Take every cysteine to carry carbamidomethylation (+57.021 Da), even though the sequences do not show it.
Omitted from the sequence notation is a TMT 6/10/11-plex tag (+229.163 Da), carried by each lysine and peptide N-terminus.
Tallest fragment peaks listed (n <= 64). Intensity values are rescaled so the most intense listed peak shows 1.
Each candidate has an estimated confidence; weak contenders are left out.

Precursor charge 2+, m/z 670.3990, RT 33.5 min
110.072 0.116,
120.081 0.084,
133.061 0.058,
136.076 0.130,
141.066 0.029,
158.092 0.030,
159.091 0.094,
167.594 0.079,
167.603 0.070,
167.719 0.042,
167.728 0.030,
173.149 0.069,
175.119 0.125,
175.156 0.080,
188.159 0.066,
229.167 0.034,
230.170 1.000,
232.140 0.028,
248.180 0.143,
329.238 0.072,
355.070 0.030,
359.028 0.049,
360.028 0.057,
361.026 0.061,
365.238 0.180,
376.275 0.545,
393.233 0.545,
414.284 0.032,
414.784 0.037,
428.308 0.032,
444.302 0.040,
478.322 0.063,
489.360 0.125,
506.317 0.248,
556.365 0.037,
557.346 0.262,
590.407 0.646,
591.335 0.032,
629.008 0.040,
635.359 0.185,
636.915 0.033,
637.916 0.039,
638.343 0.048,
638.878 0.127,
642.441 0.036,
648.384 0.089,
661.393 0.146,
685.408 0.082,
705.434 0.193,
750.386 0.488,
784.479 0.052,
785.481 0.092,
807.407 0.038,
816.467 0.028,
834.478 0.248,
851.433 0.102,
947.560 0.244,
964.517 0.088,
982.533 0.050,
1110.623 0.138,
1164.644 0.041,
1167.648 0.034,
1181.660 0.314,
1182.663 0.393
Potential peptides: {"YIEDTLK": 0.99}
Elemental formula: C56[13C]8H104N10[15N]2O18
Calculated monoisotopic mass: 1338.7801 Da
Intensity explained: 59%
Bond coverage: 6 of 6
Measured neutral mass: 1338.783 Da
Termini: one end was not made by the enzyme
Order taken from the database: none
Fragment matches: 376.275 is y1 | 489.360 is y2 | 590.407 is y3 | 705.434 is y4 | 834.478 is y5 | 947.560 is y6 | 393.233 is b1 | 506.317 is b2 | 635.359 is b3 | 750.386 is b4 | 851.433 is b5 | 964.517 is b6 | 816.467 is y5-H2O | 365.238 is a1 | 478.322 is a2 | 661.393 is precursor-H2O^2 | 136.076 is imm Y | 230.170 is tag ion

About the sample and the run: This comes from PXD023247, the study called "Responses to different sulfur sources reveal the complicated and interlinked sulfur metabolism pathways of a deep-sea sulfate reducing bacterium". Source species: Oceanidesulfovibrio marinus. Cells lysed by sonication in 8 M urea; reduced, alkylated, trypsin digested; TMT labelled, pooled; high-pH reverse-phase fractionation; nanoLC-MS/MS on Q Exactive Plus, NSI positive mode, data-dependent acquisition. Recorded for this sample: run type: fraction series; strain: CS1; material: cells. Proteins were digested with trypsin. The instrument was Q Exactive Plus, and the fragmentation method was HCD.